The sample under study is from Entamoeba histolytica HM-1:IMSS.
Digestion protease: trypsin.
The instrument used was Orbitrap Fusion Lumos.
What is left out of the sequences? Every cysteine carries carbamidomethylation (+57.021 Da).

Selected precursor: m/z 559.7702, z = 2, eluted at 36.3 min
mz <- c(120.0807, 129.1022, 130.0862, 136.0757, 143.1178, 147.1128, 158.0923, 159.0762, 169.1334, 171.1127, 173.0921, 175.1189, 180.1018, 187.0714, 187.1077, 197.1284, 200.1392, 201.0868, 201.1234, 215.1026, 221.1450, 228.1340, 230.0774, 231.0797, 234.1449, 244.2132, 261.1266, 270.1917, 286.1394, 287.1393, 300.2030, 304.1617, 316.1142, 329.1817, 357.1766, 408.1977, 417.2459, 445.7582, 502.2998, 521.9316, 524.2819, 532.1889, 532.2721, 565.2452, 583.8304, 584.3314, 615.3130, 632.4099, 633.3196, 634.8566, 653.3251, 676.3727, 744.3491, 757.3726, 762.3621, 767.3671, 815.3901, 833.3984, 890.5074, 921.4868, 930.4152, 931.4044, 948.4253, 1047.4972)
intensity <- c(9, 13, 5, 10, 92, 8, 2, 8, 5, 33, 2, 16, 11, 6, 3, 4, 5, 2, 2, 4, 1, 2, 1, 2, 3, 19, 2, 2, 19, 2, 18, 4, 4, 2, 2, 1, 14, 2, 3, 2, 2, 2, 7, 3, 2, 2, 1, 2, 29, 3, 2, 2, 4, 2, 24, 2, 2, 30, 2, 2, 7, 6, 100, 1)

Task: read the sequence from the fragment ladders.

The neutral mass of the precursor (m/z 559.7702, 2+) is 1117.526 Da.

y series from the C-terminal end, starting value H2O + H+ (19.018):
y1 175.1189: +156.1011 = R
y2 304.1617: +129.0428 = E
y3 417.2459: +113.0842 = L/I
y4 532.2721: +115.0262 = D
y5 633.3196: +101.0475 = T
y6 762.3621: +129.0425 = E
y7 833.3984: +71.0363 = A
y8 948.4253: +115.0269 = D
y9 1047.4972: +99.0719 = V
From the last y ion up to MH+: 71.04 = A

b series (read from the N-terminus; start 1.007, a proton):
b2 171.1127: +170.1054 = a mass that would fit A + V, or G + L/I
b3 286.1394: +115.0267 = D
b4 357.1766: +71.0372 = A

The spectrum is assigned to AVDAETDLER, calculated mass 1117.525 Da. The masses do not tell L from I, so that choice is not read from the ladders.

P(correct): 0.99
Annotation:
- y1 +R, 175.12
- y2 +E, 304.16
- y3 +L, 417.25
- y4 +D, 532.27
- y5 +T, 633.32
- y6 +E, 762.36
- y7 +A, 833.40
- y8 +D, 948.43
- y9 +V, 1047.50
- b2 +AV, 171.11
- b3 +D, 286.14
- b4 +A, 357.18
- y1-NH3, 158.09
- y5-H2O, 615.31
- y6-H2O, 744.35
- y7-H2O(2+), 408.20
- y8-H2O, 930.42
- y8-NH3, 931.40
- a2, 143.12
- a4, 329.18
- int. DA-CO, 159.08
- int. AE-CO, 173.09
- int. DA, 187.07
- int. VD-CO, 187.11
- int. AE, 201.09
- int. VD, 215.10
- int. DAE, 316.11